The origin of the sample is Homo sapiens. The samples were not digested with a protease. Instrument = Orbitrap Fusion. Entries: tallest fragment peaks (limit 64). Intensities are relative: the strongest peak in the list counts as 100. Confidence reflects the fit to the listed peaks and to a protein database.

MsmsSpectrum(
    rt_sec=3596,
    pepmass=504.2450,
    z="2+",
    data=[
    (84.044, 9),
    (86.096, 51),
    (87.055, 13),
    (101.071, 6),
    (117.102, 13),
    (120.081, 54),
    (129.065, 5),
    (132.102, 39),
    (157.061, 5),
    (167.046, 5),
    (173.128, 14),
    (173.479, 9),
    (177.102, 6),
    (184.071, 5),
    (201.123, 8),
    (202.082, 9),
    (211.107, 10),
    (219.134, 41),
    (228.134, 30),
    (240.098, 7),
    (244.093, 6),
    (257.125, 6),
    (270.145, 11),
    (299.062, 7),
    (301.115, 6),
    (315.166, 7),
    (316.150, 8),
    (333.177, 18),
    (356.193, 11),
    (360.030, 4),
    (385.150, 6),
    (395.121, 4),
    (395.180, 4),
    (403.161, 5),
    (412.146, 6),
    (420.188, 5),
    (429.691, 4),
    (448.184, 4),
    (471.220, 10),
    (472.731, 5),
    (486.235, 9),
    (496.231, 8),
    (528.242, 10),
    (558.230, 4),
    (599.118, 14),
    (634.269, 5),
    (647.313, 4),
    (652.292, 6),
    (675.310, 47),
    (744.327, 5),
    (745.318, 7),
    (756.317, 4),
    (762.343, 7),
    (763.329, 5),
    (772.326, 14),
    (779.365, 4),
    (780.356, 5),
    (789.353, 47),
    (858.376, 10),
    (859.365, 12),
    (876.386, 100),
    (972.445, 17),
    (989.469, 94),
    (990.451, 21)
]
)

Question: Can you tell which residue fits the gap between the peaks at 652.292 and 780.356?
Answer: The observed gap, 128.064, agrees with the residue mass of glutamine (Q), 128.059.

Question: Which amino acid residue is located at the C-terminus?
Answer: Leucine or isoleucine, L/I.

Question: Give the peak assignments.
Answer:
ion	m/z
imm Q-NH3	84.04
imm L/I	86.10
imm N	87.06
imm Q	101.07
imm F	120.08
y1	132.10
internal NS-H2O	184.07
y2-H2O	201.12
internal NS	202.08
b2-NH3	211.11
y2	219.13
b2	228.13
internal QD	244.09
internal QQ	257.13
internal QDG	301.12
y3-H2O	315.17
y3-NH3	316.15
y3	333.18
b3	356.19
internal QDGF	448.18
b4	471.22
b5	528.24
a6	647.31
y6	652.29
b6	675.31
y7-H2O	762.34
y7-NH3	763.33
b7-NH3	772.33
y7	780.36
b7	789.35
b8-H2O	858.38
b8-NH3	859.37
b8	876.39

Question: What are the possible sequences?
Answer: VQQDGFNSL
How sure: 99%